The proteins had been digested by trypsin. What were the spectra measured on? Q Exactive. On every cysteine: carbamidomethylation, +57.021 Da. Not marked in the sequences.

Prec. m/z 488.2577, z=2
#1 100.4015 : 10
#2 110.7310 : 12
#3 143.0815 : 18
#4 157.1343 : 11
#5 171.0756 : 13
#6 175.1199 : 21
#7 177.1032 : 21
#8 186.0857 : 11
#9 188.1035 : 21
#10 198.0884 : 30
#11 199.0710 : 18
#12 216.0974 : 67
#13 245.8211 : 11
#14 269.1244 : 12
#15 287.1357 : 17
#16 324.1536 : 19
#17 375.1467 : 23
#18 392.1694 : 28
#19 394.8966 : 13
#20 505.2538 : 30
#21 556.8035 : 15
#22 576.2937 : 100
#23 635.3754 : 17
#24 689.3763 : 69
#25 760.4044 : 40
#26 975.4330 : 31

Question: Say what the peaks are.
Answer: y(1) at 175.1199, a(2) at 188.1035, b(2)-H2O at 198.0884, b(2)-NH3 at 199.0710, b(2) at 216.0974, b(3)-H2O at 269.1244, b(3) at 287.1357, y(3)-NH3 at 375.1467, y(3) at 392.1694, y(4) at 505.2538, y(5) at 576.2937, y(6) at 689.3763, y(7) at 760.4044

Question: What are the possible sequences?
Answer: NTALAIGCR, probability 99%

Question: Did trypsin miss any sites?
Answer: Zero.